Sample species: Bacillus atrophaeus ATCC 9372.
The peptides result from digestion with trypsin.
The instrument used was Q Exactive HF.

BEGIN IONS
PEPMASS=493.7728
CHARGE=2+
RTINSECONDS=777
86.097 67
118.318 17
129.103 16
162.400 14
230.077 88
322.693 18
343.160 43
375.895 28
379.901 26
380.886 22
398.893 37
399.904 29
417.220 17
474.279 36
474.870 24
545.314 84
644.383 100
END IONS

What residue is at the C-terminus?
Lysine, i.e. K.

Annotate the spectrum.
mz,ion
86.10,immonium L/I
129.10,y1-H2O
230.08,b2
322.69,y6++
343.16,b3
474.28,y4
545.31,y5
644.38,y6

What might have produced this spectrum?
NDIVANGRK, 99%

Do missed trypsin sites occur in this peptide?
The missed-cleavage count is 1, with no cut after R8.

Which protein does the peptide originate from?
lipoate--protein ligase (BATR1942_02735, A0ABM5LUJ0), residues 123 to 131.

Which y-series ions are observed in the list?
y4, y5 and y6.